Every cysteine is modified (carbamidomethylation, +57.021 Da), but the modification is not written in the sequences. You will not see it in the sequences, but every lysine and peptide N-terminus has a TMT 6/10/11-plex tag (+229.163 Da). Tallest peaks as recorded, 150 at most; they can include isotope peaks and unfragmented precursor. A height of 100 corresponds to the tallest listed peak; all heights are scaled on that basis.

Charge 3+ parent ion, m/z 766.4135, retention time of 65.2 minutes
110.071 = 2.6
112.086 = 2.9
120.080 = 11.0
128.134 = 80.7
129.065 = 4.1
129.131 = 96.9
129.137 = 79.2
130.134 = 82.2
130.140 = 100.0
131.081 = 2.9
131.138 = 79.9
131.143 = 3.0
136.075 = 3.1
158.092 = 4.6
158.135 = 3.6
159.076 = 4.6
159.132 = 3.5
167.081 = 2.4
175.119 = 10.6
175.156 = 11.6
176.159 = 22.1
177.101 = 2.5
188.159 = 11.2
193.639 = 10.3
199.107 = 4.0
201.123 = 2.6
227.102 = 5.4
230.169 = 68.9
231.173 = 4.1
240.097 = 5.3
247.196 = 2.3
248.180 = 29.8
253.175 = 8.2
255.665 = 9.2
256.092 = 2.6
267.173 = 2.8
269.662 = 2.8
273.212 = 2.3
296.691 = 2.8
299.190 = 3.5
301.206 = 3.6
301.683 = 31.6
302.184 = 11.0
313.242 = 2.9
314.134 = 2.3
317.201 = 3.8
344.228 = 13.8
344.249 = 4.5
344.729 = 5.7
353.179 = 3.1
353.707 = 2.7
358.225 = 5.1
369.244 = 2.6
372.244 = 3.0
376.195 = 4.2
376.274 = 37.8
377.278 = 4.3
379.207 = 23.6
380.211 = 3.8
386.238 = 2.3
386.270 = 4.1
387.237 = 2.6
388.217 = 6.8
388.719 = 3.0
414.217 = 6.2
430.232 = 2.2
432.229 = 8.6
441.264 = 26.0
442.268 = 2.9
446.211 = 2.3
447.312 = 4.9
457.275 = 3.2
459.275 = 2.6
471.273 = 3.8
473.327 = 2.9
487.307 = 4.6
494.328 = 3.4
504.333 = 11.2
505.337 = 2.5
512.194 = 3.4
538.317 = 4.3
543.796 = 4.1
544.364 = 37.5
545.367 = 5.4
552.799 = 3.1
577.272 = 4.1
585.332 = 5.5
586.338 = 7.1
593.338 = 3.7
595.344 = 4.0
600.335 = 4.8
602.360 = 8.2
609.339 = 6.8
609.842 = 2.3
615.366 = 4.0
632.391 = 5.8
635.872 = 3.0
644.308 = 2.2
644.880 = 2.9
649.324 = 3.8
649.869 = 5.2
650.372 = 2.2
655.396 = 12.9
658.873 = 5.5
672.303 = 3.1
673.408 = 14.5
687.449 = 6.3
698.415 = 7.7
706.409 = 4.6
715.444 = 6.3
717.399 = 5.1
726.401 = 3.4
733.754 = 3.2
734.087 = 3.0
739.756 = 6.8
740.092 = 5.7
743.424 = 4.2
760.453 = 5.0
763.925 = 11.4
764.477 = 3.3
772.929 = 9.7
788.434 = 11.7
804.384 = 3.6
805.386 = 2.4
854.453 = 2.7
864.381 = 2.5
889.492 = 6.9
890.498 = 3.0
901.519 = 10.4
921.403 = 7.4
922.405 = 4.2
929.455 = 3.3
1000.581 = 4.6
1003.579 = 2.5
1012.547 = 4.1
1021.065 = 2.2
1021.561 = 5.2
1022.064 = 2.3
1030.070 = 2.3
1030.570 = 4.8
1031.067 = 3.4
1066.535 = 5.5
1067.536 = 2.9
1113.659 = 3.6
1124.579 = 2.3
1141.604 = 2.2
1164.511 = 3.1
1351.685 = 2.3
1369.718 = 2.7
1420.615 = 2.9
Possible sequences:
1) S[Phospho]DEEGKLVIDEPAK (prob. 0.99)
PTMs: phosphorylation on S1 | Chemical formula: C89[13C]12H169N19[15N]3O35P | Matched intensity: 56% | Cleavages seen: 10 of 13 | Protein's organism: Homo sapiens | Precursor neutral mass: 2296.219 Da | Cleavage: one end was not made by the enzyme | Order not fixed by the main ion series: S1-D2, G5-K6
Fragment matches: 128.134 = tag reporter, 129.131 = tag reporter, 129.137 = tag reporter, 130.134 = tag reporter, 130.140 = tag reporter, 131.138 = tag reporter, 131.143 = tag reporter, 230.169 = tag ion, 231.173 = tag ion isotope, 376.274 = y1+, 377.278 = y1+ isotope, 414.217 = b2-H3PO4+, 447.312 = y2+, 512.194 = b2+, 543.796 = b6-H3PO4++, 544.364 = y3+, 545.367 = y3+ isotope, 600.335 = b7-H3PO4++, 649.324 = b7++, 649.869 = b8-H3PO4++, 650.372 = b8-H3PO4++ isotope, 655.396 = y4-H2O+, 672.303 = b4-H3PO4+, 673.408 = y4+, 706.409 = b9-H3PO4++, 733.754 = precursor-H3PO4+++, 734.087 = precursor-H3PO4+++ isotope, 763.925 = b10-H3PO4++, 764.477 = y10++, 788.434 = y5+, 901.519 = y6+, 1000.581 = y7+, 1113.659 = y8+

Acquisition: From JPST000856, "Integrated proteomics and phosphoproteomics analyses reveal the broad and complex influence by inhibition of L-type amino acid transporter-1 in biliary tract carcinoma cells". Sample species: Homo sapiens. Recorded for this sample: strain: KKU-213; material: biliary tract cancer cells; extract: IMAC phosphopeptide enrichment. Proteolysis was carried out with trypsin. The mass spectrometer used for acquisition was Q Exactive.